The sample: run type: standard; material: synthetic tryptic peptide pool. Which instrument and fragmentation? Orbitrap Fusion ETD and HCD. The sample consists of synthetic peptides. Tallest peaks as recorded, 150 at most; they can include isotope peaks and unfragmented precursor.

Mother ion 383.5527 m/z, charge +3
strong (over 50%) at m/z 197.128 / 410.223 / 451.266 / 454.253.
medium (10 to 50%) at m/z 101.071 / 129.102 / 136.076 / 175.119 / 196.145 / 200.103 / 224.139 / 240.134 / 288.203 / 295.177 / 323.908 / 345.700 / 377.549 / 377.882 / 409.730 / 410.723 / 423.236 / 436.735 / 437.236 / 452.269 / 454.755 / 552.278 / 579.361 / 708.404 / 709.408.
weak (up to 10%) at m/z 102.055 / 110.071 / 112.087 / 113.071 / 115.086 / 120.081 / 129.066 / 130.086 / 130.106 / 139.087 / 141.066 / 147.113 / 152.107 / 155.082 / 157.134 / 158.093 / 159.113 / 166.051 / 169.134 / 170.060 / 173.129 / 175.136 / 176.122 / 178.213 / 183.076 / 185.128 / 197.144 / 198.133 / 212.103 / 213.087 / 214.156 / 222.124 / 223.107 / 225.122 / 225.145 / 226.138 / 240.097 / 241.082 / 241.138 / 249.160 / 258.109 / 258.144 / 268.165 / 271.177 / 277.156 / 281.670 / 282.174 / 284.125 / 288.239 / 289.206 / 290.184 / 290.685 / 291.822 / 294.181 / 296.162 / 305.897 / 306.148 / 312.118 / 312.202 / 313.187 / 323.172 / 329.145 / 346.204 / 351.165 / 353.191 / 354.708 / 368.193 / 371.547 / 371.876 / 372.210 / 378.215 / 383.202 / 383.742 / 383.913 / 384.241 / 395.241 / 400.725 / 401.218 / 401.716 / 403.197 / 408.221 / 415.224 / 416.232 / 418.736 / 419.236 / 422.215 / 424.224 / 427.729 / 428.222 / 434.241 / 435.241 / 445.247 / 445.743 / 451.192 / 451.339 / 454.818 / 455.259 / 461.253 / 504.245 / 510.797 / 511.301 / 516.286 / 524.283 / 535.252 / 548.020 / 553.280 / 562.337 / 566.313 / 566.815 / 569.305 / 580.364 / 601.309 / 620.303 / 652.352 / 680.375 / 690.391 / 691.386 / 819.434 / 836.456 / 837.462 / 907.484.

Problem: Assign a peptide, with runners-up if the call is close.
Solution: QLAQEKYLR (prob. 0.99)

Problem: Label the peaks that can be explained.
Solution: y1 175.119; y2 288.203; y3 451.266; y3^2 226.138; y4 579.361; y4^2 290.184; y5 708.404; y5^2 354.708; y6 836.456; y6^2 418.736; y7^2 454.253; y8^2 510.797; b3 313.187; y1-NH3 158.093; y2-NH3 271.177; y3-NH3 434.241; y4-NH3 562.337; y4-NH3^2 281.670; y5-H2O 690.391; y5-H2O^2 345.700; y6-NH3 819.434; y6-H2O^2 409.730; y6-NH3^2 410.223; y7-H2O^2 445.247; y7-NH3^2 445.743; b2-H2O 224.139; b2-NH3 225.122; b3-H2O 295.177; b3-NH3 296.162; b4-H2O 423.236; b4-NH3 424.224; b5-H2O 552.278; b6-H2O 680.375; a1 101.071; a2 214.156; p-H2O^3 377.549; internal-LA-CO 157.134; internal-LA 185.128; internal-AQ 200.103; internal-QE-H2O 240.097; internal-EK-H2O 240.134; internal-YL-CO 249.160; internal-QE 258.109; internal-EK 258.144; internal-YL 277.156; internal-AQE 329.145; E immonium 102.055; R-NH3 immonium 112.087; Y immonium 136.076; y1+i 176.122; b2-H2O+i 225.145; internal-EK-H2O+i 241.138; y4-NH3^2+i 282.174; y2+i 289.206; y4^2+i 290.685; y5-H2O^2+i 346.204; p-H2O^3+i 377.882; p-H2O^3+2i 378.215; y6-NH3^2+i 410.723; y6^2+i 419.236; y3-NH3+i 435.241; y3+i 452.269; y7^2+i 454.755; y7^2+2i 455.259; y8^2+i 511.301; b5-H2O+i 553.280; y4+i 580.364; y5-H2O+i 691.386; y5+i 709.408; y6+i 837.462

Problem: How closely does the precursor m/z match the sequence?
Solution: m/z calculated: 383.5523. Resulting error: +1.1 ppm.